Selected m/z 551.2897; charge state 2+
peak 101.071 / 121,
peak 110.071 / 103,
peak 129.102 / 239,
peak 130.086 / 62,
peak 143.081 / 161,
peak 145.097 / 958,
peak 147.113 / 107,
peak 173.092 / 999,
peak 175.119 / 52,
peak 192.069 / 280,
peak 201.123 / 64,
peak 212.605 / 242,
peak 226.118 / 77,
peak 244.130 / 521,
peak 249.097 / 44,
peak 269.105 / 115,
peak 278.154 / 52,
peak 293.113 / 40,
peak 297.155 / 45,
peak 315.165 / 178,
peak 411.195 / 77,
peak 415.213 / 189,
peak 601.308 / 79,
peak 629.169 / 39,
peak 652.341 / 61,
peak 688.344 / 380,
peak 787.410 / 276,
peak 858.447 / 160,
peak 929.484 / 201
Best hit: TAAAVSSVHMK 99%
PTMs: none | Chemical formula: C46H80N14O15S | Calculated mass: 1100.5648 Da | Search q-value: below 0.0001 | Protein: Cyclic pyranopterin monophosphate synthase (moaC, O05520) | Residues: 27-37 | Measured neutral mass: 1100.565 Da | Stretches of unproven order: T1-A2, S7-V8
What each peak is: b2 (173.09) | a2 (145.10) | b3 (244.13) | y6 (688.34) | y7 (787.41) | y1-H2O (129.10) | y9 (929.48) | y3 (415.21) | b4 (315.17) | internal AA (143.08) | y8 (858.45) | internal HM (269.11) | y1 (147.11) | immonium H (110.07) | y5 (601.31) | b3-H2O (226.12) | internal SSVH (411.20) | y1-NH3 (130.09) | y2 (278.15) | b4-H2O (297.16)

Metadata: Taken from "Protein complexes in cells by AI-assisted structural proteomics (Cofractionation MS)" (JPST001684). The sample was sourced from Bacillus subtilis subsp. subtilis str. 168. Sample details: strain: 168. The protease used was trypsin. The mass spectrometer was Q Exactive.